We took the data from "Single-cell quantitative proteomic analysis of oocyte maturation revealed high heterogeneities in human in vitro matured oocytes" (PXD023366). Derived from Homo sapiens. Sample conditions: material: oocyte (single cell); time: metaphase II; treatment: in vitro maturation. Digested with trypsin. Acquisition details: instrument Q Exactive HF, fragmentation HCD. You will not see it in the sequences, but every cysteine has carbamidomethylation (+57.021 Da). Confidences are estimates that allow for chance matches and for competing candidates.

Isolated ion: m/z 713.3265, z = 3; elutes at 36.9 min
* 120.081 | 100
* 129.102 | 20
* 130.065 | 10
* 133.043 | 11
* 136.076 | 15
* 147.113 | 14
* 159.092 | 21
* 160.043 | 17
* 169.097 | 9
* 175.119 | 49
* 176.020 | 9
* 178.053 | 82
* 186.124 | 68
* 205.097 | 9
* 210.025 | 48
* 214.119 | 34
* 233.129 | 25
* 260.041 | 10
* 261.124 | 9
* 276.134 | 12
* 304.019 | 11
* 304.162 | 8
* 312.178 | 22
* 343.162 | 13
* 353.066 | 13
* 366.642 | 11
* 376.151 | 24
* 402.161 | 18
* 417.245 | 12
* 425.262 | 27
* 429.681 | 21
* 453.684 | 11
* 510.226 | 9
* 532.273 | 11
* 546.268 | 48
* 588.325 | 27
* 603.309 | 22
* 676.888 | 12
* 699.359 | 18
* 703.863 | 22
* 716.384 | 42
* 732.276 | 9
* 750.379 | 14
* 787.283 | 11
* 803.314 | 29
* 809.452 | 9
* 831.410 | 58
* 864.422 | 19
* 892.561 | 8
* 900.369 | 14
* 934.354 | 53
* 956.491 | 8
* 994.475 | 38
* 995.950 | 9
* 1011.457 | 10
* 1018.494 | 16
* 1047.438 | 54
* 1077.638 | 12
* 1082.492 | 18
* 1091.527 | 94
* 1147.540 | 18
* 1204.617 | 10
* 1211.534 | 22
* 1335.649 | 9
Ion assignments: 175.12 is y1; 312.18 is y2; 425.26 is y3; 588.33 is y4; 716.38 is y5; 831.41 is y6; 994.48 is y7; 1091.53 is y8; 546.27 is y8 2+; 1204.62 is y9; 1335.65 is y10; 995.95 is y16 2+; 205.10 is b2; 732.28 is b6; 366.64 is b6 2+; 803.31 is b7; 402.16 is b7 2+; 934.35 is b8; 1047.44 is b9; 699.36 is y5-NH3; 233.13 is int. PY-CO; 261.12 is int. PY; 376.15 is int. PYD; 120.08 is imm(F); 133.04 is imm(C(cam)); 136.08 is imm(Y)
ID: FGCETHAMLPYDQYLHR
Posterior probability: 99%
Modifications: only the fixed ones; Error: +3.1 ppm; Intensity explained: 54%; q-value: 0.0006; Protein: Glucose-6-phosphate isomerase (GPI, P06744); Organism: Homo sapiens; Neutral mass: 2136.958 Da; Peptide ends: one end was not made by the enzyme; Stretches of unproven order: C3-H6